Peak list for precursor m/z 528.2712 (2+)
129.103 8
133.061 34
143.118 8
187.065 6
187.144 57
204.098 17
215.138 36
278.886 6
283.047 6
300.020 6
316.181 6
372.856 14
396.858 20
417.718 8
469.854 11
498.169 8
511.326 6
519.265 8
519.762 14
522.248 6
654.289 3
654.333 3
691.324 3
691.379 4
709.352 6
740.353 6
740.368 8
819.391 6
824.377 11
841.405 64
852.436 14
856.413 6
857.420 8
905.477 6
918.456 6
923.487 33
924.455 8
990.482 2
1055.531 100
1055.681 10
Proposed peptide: TITKYSSAAN
Assignment confidence: highly likely, 90%
Error: -1.6 ppm
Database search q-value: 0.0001
Residues the ladder does not order: T1-I2, K4-A8
Peak identities: 1055.531: precursor, 841.405: y8, 187.144: a2, 215.138: b2, 133.061: y1, 923.487: b9, 204.098: y2, 519.762: precursor-NH3++, 852.436: b8, 824.377: y8-NH3, 417.718: b8-H2O++, 519.265: precursor-H2O++, 740.353: y7, 905.477: b9-H2O, 316.181: b3

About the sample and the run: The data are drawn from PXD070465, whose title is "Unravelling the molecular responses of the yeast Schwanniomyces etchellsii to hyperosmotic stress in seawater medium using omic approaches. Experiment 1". Sample details: organism: Schwanniomyces etchellsii; strain: CECT 11406; material: yeast cells. Digestion of the proteins employed trypsin. Mass spectrometer used: TripleTOF 6600+.